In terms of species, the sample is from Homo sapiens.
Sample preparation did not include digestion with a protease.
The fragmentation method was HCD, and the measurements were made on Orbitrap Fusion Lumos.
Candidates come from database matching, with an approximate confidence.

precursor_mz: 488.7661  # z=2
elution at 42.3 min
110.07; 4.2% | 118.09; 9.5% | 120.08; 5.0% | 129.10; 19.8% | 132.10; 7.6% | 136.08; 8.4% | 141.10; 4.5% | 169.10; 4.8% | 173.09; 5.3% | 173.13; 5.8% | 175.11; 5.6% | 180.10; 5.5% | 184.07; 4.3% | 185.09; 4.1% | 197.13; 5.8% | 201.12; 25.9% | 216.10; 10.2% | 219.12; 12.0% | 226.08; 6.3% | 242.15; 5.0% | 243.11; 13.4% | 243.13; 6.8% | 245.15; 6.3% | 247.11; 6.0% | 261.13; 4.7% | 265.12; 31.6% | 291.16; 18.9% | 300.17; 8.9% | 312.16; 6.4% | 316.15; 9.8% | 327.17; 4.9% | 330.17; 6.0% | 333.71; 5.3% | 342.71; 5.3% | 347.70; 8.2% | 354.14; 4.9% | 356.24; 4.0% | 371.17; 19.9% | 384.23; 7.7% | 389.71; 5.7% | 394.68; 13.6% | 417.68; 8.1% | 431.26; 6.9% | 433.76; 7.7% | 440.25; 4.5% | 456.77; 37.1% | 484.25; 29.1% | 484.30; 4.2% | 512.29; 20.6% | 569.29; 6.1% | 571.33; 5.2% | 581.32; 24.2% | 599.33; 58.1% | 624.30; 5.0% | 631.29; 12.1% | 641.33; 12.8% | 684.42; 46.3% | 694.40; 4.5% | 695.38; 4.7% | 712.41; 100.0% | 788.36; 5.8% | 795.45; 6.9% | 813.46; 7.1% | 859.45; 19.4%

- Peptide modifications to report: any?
  Yes, the following: oxidation on M7.

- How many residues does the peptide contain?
  8 amino acid residues.

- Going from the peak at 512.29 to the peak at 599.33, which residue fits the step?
  It works out to 87.04, which fits serine (S) (residue mass 87.03).

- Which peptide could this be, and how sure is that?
  RQVQSLM[Oxidation]V - 99%

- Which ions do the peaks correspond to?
  712.41 [b6], 599.33 [b5], 684.42 [a6], 456.77 [precursor-CH4SO^2+], 265.12 [y2], 201.12 [y2-CH4SO], 581.32 [b5-H2O], 512.29 [b4], 859.45 [b7], 291.16 [b5-H2O^2+], 216.10 [int(QS)], 118.09 [y1], 300.17 [b5^2+], 347.70 [b6-H2O^2+], 384.23 [b3], 795.45 [b7-CH4SO], 247.11 [y2-H2O], 571.33 [a5], 695.38 [b6-NH3], 261.13 [int(LM[Oxidation])], 694.40 [b6-H2O], 484.30 [a4], 356.24 [a3]

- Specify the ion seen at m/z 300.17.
  Assignment for m/z 300.17: b5^2+, i.e. the first 5 residues (RQVQS), charge 2+.

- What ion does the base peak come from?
  m/z 712.41 corresponds to b6, i.e. the first 6 residues (RQVQSL), charge 1+.

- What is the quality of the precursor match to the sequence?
  Theoretical m/z = 488.7659, thus error = +0.5 ppm.

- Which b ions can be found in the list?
  b3, b4, b5, b6 and b7.